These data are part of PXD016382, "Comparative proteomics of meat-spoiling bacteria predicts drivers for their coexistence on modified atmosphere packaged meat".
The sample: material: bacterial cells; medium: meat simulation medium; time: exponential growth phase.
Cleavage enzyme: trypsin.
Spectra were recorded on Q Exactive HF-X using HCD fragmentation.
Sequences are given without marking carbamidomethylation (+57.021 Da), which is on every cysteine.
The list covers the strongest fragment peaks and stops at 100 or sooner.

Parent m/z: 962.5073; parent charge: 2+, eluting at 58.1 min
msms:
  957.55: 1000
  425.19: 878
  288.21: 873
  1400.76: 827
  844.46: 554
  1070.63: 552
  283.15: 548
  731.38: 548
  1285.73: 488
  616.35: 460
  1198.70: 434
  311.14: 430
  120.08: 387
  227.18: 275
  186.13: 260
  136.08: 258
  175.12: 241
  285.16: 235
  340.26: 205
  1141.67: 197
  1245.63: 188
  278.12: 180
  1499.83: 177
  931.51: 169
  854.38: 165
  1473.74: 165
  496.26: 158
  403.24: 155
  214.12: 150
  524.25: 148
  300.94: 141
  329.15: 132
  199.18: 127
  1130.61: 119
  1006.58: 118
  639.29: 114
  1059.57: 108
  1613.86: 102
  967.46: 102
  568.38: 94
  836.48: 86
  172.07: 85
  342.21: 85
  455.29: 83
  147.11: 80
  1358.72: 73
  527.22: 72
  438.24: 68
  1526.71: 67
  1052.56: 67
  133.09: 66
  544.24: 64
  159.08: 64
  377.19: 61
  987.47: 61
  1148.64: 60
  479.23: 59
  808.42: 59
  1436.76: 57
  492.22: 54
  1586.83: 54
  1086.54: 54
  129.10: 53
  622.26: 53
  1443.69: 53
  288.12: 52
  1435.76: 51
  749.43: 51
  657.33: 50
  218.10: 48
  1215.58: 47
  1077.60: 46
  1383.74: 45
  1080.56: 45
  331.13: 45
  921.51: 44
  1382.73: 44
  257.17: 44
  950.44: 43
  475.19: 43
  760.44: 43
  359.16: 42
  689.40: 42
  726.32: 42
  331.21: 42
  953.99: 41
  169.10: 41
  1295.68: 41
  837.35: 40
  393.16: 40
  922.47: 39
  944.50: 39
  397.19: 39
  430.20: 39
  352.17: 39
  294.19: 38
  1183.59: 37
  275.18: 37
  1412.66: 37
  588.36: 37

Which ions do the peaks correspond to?
y1 175.12, y2 288.21, y3 403.24, y5 616.35, y6 731.38, y7 844.46, y8 957.55, y9 1070.63, y10 1141.67, y11 1198.70, y12 1285.73, y13 1400.76, y14 1499.83, b2 311.14, b3 425.19, b4 524.25, b5 639.29, b6 726.32, b8 854.38, b9 967.46, y13-H2O 1382.73, b5-NH3 622.26, b8-NH3 837.35, b9-NH3 950.44, a2 283.15, a3 397.19, a4 496.26, p-NH3++ 953.99, internal-NV-CO 186.13, internal-IL-CO 199.18, internal-NV 214.12, internal-IL 227.18, internal-YN 278.12, internal-NVD 329.15, internal-DSGA 331.13, internal-ILI 340.26, internal-LID 342.21, internal-VDSG 359.16, internal-YNV 377.19, internal-ILID 455.29, internal-YNVD 492.22, Imm-F 120.08, Imm-Y 136.08, y13-H2O isotope 1383.74

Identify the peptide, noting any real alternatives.
#1 FYNVDSGAILIDNVDIR - 0.99
Probable second peptide in the scan: GNPTIEVEVYTESGAFGR, 2+, precursor 963.48. Ions: b2 172.07, y9 987.47, y10 1086.54, y11 1215.58, y13 1443.69